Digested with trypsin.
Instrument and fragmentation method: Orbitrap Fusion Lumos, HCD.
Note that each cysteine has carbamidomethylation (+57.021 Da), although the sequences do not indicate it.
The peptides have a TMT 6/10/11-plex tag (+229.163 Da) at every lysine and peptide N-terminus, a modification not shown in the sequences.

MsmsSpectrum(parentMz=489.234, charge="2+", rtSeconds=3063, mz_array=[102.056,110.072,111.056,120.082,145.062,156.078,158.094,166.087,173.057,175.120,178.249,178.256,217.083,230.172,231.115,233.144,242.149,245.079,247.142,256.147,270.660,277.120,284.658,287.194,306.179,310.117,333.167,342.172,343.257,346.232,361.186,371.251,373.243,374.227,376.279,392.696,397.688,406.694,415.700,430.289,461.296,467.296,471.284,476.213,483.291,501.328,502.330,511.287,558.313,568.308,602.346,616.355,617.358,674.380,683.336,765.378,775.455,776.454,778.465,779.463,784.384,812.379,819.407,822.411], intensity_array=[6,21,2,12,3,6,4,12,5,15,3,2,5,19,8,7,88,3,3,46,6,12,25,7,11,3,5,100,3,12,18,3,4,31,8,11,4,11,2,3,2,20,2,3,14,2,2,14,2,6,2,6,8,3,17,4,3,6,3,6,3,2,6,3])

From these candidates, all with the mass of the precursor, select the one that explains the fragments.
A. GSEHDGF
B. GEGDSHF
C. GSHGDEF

C, which is GSHGDEF. Matches among the b and y ions: 5 for A, 4 for B and 10 for C.

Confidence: 95%
Annotation:
- y1, 166.087
- b1, 287.194
- b2, 374.227
- b3, 511.287
- b4, 568.308
- b4(2+), 284.658
- b5, 683.336
- b5(2+), 342.172
- b6, 812.379
- b6(2+), 406.694
- y2-H2O, 277.120
- b5-H2O(2+), 333.167
- b6-H2O(2+), 397.688
- a2, 346.232
- a3, 483.291
- a6, 784.384
- internal GD-CO, 145.062
- internal GD, 173.057
- internal DE-CO, 217.083
- internal DE, 245.079
- internal HGD, 310.117
- imm E, 102.056
- imm H, 110.072
- imm F, 120.082
- tag ion, 230.172